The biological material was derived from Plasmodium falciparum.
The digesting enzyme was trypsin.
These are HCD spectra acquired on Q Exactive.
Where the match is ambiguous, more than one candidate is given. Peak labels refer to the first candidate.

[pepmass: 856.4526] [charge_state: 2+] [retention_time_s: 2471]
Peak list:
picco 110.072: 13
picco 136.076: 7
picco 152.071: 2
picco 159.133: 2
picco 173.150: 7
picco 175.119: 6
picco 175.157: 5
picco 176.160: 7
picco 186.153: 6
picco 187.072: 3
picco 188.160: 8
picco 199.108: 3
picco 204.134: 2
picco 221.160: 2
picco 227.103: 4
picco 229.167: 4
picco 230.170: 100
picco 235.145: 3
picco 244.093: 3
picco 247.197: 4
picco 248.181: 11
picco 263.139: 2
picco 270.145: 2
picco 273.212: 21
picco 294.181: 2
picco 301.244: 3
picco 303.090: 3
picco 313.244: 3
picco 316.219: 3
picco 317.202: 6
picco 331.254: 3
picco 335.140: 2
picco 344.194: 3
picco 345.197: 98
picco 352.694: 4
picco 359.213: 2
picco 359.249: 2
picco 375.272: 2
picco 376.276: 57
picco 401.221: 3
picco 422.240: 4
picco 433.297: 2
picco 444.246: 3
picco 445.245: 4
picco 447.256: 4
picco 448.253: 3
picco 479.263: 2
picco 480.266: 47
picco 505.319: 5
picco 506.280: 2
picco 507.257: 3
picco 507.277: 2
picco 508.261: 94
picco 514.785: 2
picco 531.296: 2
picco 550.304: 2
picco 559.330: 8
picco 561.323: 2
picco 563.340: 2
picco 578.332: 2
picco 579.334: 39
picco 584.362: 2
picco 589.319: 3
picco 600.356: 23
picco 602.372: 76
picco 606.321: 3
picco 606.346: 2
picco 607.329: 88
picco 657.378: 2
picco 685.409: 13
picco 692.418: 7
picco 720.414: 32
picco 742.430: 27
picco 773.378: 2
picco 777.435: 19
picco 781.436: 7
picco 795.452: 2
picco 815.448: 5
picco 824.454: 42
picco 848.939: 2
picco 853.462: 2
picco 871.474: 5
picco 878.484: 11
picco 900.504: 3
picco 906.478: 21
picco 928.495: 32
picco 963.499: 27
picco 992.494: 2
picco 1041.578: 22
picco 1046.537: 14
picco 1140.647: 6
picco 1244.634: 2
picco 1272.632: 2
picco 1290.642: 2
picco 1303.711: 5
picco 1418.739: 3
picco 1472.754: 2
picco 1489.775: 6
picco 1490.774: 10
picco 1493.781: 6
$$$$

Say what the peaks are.
376.276 is y1 +K(tmt) | 505.319 is y2 +E | 602.372 is y3 +P | 992.494 is y7 | 345.197 is b1 +(tmt)-D | 508.261 is b2 +Y | 607.329 is b3 +V | 720.414 is b4 +L | 777.435 is b5 +G | 906.478 is b6 +E | 963.499 is b7 +G | 359.249 is y1-17 | 584.362 is y3-18 | 685.409 is y4-64 | 742.430 is y5-64 | 871.474 is y6-64 | 928.495 is y7-64 | 1041.578 is y8-64 | 1140.647 is y9-64 | 1303.711 is y10-64 | 589.319 is b3-18 | 1046.537 is b8-64 | 1272.632 is b10-64 | 317.202 is a1 | 480.266 is a2 | 579.334 is a3 | 692.418 is a4 | 878.484 is a6 | 824.454 is prec-64^2 | 187.072 is GE internal | 199.108 is PE-28 internal | 227.103 is PE internal | 235.145 is YV-28 internal | 244.093 is GEG internal | 263.139 is YV internal | 136.076 is Imm-Y | 230.170 is tag ion

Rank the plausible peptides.
(tmt)-DYVLGEGM(ox)PEK(tmt)
ID confidence: 0.99
Alternatives: none in contention